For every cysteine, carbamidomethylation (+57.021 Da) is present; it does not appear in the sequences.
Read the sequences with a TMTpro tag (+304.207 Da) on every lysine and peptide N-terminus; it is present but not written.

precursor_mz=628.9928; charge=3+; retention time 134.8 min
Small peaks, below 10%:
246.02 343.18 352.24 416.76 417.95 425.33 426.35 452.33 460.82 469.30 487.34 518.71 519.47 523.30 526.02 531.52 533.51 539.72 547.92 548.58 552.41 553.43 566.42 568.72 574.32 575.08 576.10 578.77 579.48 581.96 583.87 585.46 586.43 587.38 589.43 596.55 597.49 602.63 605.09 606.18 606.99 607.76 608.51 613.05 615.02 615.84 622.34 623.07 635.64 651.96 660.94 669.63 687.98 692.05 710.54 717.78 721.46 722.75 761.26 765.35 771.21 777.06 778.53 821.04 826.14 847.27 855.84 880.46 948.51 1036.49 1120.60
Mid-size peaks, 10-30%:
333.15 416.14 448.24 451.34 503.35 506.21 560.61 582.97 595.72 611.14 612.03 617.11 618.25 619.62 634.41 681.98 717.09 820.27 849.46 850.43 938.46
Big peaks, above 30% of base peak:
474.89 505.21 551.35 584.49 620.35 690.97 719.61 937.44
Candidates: {"LDSTQVGDFLGDSAR": "firm, 99%"}
Modified residues: only the fixed ones | Matched intensity: 50% | Protein's organism: Homo sapiens
Ions assigned:
  333.15 y3
  448.24 y4
  469.30 y9++
  474.89 b6++
  503.35 b7++
  505.21 y5
  506.21 y5 isotope
  518.71 y10++
  582.97 y11++
  618.25 y6
  620.35 b3
  634.41 b9++
  681.98 b10-H2O++
  690.97 b10++
  719.61 b11++
  721.46 b4
  765.35 y7
  820.27 b13++
  849.46 b5
  850.43 b5 isotope
  880.46 y8
  937.44 y9
  938.46 y9 isotope
  948.51 b6
  1036.49 y10
  1120.60 b8

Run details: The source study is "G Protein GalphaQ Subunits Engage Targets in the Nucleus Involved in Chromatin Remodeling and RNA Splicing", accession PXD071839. Organism: Homo sapiens. Sample details: strain: HEK293A; material: cells; extract: streptavidin pulldown of biotinylated proteins; multiplexed conditions: Galphaq(Q209L)-TurboID, Galphaq(wild type)-TurboID, TurboID-CaaX control. Protein digestion was performed with trypsin. Data were collected with CID fragmentation on Orbitrap Fusion. The fragment scans are low resolution (about ±0.5 m/z).